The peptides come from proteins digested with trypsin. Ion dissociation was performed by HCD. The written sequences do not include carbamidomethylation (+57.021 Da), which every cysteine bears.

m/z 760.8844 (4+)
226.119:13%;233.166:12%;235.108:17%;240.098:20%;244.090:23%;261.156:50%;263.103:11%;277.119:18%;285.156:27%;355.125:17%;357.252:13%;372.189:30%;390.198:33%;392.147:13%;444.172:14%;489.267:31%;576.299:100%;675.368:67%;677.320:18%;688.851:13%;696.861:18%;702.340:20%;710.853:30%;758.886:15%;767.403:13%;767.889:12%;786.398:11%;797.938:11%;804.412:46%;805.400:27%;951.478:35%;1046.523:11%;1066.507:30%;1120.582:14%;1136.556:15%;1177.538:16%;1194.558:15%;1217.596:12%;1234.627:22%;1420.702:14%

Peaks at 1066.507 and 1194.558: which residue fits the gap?
Measured gap 128.051 versus residue mass 128.059: a match to glutamine (Q).

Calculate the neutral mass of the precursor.
(m/z − 1.00728) × 4 = 3039.508 Da.

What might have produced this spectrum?
GNILNQHTLENWLLAEQDFEVSVENK
ID confidence: secure, 99%

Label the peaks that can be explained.
235.108 (int(DF-CO)), 261.156 (y2), 263.103 (int(DF)), 277.119 (int(FE)), 285.156 (b3), 372.189 (y3-H2O), 390.198 (y3), 392.147 (int(DFE)), 444.172 (int(AEQD)), 489.267 (y4), 576.299 (y5), 675.368 (y6), 702.340 (b12-NH3++), 710.853 (b12++), 758.886 (b13-NH3++), 767.403 (b13++), 786.398 (y7-H2O), 804.412 (y7), 951.478 (y8), 1066.507 (y9), 1120.582 (b10), 1177.538 (y10-NH3), 1194.558 (y10), 1217.596 (b11-NH3), 1234.627 (b11), 1420.702 (b12)

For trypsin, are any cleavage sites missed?
Count: 0.

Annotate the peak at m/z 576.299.
That's y5 at m/z 576.299, in other words the last 5 residues (SVENK), charge 1+.